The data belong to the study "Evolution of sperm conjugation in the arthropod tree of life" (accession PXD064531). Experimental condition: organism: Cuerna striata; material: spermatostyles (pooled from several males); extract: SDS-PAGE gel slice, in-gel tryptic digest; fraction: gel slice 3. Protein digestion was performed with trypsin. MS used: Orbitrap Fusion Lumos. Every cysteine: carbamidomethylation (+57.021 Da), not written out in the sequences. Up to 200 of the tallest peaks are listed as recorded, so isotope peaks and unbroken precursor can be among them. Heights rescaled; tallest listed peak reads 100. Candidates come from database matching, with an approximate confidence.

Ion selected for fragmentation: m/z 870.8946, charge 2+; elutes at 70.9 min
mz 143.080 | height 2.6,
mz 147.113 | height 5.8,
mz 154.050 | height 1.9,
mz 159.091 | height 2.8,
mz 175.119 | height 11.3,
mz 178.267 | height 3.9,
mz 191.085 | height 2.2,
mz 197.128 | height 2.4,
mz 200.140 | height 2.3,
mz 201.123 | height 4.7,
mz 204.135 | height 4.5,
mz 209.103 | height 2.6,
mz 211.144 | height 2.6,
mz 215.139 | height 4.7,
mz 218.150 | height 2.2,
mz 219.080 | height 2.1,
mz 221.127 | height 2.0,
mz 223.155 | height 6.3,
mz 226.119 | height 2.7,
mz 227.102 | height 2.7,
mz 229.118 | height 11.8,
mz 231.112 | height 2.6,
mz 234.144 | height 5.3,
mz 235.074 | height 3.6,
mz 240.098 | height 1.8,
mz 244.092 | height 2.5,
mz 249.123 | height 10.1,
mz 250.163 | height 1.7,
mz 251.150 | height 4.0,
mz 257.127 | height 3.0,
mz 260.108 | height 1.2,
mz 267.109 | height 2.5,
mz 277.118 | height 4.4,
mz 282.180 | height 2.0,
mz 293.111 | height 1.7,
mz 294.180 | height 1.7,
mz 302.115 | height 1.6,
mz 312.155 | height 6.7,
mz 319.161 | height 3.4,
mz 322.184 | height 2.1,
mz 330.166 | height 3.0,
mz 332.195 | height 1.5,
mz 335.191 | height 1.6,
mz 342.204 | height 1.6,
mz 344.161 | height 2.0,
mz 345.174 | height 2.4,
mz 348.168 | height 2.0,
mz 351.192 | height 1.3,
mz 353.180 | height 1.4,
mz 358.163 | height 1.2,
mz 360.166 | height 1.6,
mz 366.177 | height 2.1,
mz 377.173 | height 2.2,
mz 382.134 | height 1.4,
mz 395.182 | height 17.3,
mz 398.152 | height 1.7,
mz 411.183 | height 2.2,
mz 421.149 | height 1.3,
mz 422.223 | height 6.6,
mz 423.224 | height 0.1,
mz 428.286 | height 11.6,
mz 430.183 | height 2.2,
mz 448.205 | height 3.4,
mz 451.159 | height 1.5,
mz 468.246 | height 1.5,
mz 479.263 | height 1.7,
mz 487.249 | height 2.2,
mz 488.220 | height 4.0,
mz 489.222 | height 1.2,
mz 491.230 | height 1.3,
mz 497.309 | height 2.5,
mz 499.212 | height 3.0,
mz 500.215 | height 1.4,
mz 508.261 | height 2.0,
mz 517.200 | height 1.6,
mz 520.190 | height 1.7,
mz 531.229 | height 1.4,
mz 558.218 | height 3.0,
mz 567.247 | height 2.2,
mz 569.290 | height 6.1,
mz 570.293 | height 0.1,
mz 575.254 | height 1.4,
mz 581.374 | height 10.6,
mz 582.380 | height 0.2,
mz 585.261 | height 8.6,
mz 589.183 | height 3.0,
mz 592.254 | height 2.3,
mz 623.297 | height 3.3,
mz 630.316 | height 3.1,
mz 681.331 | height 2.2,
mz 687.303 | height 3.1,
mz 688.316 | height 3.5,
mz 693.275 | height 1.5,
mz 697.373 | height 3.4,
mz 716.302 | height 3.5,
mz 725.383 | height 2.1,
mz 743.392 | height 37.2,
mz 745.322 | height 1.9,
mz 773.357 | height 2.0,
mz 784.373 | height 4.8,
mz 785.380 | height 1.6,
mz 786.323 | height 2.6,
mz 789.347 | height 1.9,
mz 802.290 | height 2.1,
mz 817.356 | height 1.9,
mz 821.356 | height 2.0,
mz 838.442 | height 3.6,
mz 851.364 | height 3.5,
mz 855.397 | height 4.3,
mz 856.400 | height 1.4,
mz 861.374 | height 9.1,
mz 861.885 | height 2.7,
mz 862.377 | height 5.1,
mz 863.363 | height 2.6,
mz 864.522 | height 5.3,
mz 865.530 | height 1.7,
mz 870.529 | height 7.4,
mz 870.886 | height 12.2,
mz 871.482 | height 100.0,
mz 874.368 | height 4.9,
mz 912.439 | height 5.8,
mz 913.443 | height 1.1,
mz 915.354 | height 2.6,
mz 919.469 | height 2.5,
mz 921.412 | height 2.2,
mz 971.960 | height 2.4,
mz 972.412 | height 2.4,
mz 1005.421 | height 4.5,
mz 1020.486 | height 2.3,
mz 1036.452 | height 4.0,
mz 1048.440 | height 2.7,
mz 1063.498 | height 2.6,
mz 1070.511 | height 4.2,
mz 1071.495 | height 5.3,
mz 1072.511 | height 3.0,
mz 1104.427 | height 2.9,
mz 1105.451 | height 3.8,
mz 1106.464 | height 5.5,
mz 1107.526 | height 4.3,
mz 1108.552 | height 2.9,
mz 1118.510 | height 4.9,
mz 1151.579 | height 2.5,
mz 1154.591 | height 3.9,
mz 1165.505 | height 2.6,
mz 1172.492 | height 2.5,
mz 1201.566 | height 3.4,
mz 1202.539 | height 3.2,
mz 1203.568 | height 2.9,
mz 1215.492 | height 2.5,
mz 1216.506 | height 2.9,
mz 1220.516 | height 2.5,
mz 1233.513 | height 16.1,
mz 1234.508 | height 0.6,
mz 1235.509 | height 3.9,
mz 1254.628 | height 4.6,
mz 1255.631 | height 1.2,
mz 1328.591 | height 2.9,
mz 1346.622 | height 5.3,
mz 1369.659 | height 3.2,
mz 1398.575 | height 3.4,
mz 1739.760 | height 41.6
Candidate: WAHIDLMGTMHEDGK (0.99)
Modified residues: none; Formula: C75H113N21O23S2; Matched intensity: 14%; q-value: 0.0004; Protein match: Cytosol aminopeptidase domain-containing protein (g.36720, A0A1B6EUW7); Residues whose order the peaks leave open: W1-H3
Matched peaks: 395.182: b3 | 1233.513: y11 | 585.261: y5 | 147.113: y1 | 1346.622: y12 | 874.368: y8 | 1118.510: y10 | 204.135: y2 | 1005.421: y9 | 716.302: y6 | 448.205: y4 | 319.161: y3 | 623.297: b5 | 1216.506: y11-NH3 | 1328.591: y12-H2O | 159.091: Imm-W | 567.247: y5-H2O | 377.173: b3-H2O | 508.261: b4 | 817.356: y7 | 1234.508: y11 iso1